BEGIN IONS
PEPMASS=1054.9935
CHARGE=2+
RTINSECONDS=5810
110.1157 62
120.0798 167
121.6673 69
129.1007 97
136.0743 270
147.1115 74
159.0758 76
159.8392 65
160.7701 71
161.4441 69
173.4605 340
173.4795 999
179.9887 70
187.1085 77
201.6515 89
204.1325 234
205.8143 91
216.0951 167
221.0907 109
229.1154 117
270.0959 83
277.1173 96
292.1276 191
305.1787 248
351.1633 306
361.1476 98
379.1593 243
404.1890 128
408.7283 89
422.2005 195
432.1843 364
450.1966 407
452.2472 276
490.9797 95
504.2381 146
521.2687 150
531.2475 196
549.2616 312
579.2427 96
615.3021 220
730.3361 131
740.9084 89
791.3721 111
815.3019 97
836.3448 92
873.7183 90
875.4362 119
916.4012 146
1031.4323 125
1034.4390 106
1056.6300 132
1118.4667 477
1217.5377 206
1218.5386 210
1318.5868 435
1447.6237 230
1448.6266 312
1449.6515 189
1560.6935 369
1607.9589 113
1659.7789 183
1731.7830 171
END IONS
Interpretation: SAGYAVLETVSDWDYFTGK 0.99
Modifications: none | Monoisotopic mass: 2107.9739 Da | Precursor mass error: -0.7 ppm | Intensity explained: 64% | Bonds covered: 17 of 18 | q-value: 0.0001 | Protein: [Protein ADP-ribosylarginine] hydrolase (H4Q32_016711, A0ABQ8M6U0) | Observed mass: 2107.972 Da | Stretches of unproven order: S1-A2
Peaks accounted for: y1 147.11, y2 204.13, y3 305.18, y4 452.25, y5 615.30, y6 730.34, y7 916.40, y8 1031.43, y9 1118.47, y10 1217.54, y11 1318.59, y12 1447.62, y13 1560.69, y14 1659.78, b2 159.08, b3 216.10, b4 379.16, b5 450.20, b6 549.26, y1-H2O 129.10, y2-NH3 187.11, b4-H2O 361.15, b5-H2O 432.18, b6-H2O 531.25, a4 351.16, a5 422.20, a6 521.27, int(GY) 221.09, int(AGY) 292.13, imm. F 120.08, imm. Y 136.07, y10 iso1 1218.54, y12 iso1 1448.63

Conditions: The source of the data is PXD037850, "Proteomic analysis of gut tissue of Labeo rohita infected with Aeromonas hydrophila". In terms of species, the sample is from Labeo rohita. Experimental condition: material: intestine tissue; treatment: vehicle (PBS injection); time: 48 hours post infection. Protease: trypsin. Precursors were fragmented using HCD; instrument: Orbitrap Fusion.